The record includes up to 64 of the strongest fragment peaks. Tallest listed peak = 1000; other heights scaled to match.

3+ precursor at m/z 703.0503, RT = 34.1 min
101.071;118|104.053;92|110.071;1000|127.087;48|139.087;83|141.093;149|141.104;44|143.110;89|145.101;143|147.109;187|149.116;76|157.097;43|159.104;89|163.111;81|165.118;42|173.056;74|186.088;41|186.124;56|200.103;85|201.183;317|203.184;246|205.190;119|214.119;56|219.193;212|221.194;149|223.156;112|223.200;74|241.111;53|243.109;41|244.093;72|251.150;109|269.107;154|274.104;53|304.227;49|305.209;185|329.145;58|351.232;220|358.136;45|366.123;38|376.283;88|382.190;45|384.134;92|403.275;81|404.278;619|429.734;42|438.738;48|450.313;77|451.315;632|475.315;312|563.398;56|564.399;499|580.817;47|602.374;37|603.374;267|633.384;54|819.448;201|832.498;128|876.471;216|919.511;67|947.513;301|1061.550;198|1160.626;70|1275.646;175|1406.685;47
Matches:
- (itraq8)-VAQTDGANVDMHLK(itraq8) [0.99]
Modified residues: an iTRAQ 8-plex tag on the N-terminus and an iTRAQ 8-plex tag on K14
Error: -3.0 ppm
Intensity explained: 71%
Organism: Capra hircus
Neutral mass: 2106.129 Da
Explained peaks:
| m/z | ion |
|---|---|
| 101.07 | imm Q |
| 104.05 | imm M |
| 110.07 | imm H |
| 173.06 | int(DG) |
| 186.09 | int(AN) |
| 186.12 | int(NV-CO) |
| 200.10 | int(AQ) |
| 214.12 | int(NV) |
| 223.16 | int(HL-CO) |
| 241.11 | int(MH-CO) |
| 243.11 | int(GAN) |
| 244.09 | int(DGA) |
| 251.15 | int(HL) |
| 269.11 | int(MH) |
| 274.10 | int(TDG) |
| 305.21 | tag ion |
| 329.15 | int(NVD) |
| 351.23 | y3²⁺ |
| 358.14 | int(DGAN) |
| 376.28 | a1 |
| 382.19 | int(MHL) |
| 384.13 | int(DMH) |
| 404.28 | b1 |
| 451.32 | y1 |
| 475.32 | b2 |
| 564.40 | y2 |
| 580.82 | y7²⁺ |
| 603.37 | b3 |
| 819.45 | b5 |
| 832.50 | y4 |
| 876.47 | b6 |
| 919.51 | a7 |
| 947.51 | b7 |
| 1061.55 | b8 |
| 1160.63 | b9 |
| 1275.65 | b10 |
| 1406.69 | b11 |

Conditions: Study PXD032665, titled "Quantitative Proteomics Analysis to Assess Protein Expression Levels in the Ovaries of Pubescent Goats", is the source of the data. The sample was obtained from Capra hircus. Conditions of this sample: strain: Anhui white goat; material: ovary; itraq mix: prepubertal and pubertal ovaries. The proteins had been digested by trypsin. Instrument for these spectra: Q Exactive HF.